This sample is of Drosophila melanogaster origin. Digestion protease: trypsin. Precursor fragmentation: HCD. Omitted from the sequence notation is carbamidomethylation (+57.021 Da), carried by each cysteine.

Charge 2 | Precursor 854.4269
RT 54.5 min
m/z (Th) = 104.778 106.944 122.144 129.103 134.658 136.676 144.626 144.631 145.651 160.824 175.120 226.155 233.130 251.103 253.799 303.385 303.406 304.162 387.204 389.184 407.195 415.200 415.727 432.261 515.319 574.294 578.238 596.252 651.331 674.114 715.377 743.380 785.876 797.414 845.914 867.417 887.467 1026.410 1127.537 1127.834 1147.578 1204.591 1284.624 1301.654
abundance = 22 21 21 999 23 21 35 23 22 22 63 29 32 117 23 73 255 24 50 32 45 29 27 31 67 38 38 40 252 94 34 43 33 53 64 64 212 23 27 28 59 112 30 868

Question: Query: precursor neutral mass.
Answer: 1706.839 Da. Working: subtract the proton mass 1.00728 from the m/z, then multiply by 2.

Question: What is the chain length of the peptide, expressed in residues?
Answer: Length: 14 residues.

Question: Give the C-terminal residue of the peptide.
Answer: Arginine (R).

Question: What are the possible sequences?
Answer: {"DYKPGPYPQTEKER": "high, 99%"}

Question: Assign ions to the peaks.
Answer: 175.120 -> y1, 304.162 -> y2, 432.261 -> y3, 887.467 -> y7, 1147.578 -> y9, 574.294 -> y9(2+), 1204.591 -> y10, 1301.654 -> y11, 651.331 -> y11(2+), 715.377 -> y12(2+), 407.195 -> b3, 1284.624 -> y11-NH3, 389.184 -> b3-H2O, 251.103 -> a2, 845.914 -> prec-NH3(2+), 226.155 -> int. KP, 415.200 -> int. PGPY

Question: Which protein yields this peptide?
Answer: RE31024p (CG3192-RB, C7LAB3), residues 54 to 67; the same sequence is also encoded elsewhere (other genes: 1).

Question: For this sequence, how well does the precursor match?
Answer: The theoretical value, m/z 854.4205, yields a relative error of +7.5 ppm.

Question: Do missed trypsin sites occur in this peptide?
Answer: The peptide has 1, after K12.